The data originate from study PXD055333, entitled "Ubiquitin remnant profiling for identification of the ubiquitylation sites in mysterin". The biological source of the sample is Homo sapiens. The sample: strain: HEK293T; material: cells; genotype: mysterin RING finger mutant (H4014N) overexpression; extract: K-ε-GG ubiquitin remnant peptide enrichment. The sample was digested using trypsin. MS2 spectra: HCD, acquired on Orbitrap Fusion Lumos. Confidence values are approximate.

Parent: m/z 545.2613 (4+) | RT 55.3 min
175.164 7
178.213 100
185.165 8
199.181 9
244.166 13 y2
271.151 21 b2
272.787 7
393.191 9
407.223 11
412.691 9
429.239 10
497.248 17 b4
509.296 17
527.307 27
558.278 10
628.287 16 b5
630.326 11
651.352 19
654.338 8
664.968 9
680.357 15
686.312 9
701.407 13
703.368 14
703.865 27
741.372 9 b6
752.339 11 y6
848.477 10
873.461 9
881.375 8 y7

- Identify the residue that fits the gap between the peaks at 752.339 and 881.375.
  Between the peaks lies a gap of 129.036, matching glutamate (E), for which the residue mass is 129.043.

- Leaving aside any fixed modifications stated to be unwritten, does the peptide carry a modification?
  Yes, the peptide bears a diglycine remnant of ubiquitin on K7 and carbamidomethylation on C12.

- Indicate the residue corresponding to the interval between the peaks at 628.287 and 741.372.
  It works out to 113.085, which fits leucine or isoleucine (L/I) (residue mass 113.084).

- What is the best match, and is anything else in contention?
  {"RNPEMLK(+114.04)QWEYC(+57.02)GQPK": "99%"}

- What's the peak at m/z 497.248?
  Assignment for m/z 497.248: b4, i.e. the first 4 residues (RNPE), charge 1+.